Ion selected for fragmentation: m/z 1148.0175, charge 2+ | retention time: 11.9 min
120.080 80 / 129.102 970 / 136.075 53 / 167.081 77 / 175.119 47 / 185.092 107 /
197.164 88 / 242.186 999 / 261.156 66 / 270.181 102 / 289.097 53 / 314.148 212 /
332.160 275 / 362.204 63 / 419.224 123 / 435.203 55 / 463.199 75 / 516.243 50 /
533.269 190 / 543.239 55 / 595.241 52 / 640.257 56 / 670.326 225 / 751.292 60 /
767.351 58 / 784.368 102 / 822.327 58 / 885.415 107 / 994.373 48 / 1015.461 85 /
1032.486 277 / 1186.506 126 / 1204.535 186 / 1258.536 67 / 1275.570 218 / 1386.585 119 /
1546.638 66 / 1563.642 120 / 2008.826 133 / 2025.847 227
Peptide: IIPQFM[Oxidation]C[Carbamidomethyl]QGGDFTNHNGTGGK
Match confidence: high
Alternative assignments: none
Mods: oxidation on M6 and carbamidomethylation on C7
Monoisotopic mass: 2294.0208 Da
Precursor mass error: -0.2 ppm
Intensity explained: 42%
Backbone bonds with an ion: 9 of 20
Measured neutral mass: 2294.020 Da
Residues the ladder does not order: I1-G9, G10-D11, G19-K21
Fragment annotation:
y1-18: 129.10
y10: 1032.49
y7: 670.33
y6: 533.27
y12: 1204.54
y5: 419.22
y9: 885.42
y8: 784.37
y10-17: 1015.46
imm F: 120.08
y3: 261.16
y4: 362.20
y8-17: 767.35
y6-17: 516.24

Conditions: Cleaved with trypsin. Spectrometer: Orbitrap Fusion Lumos.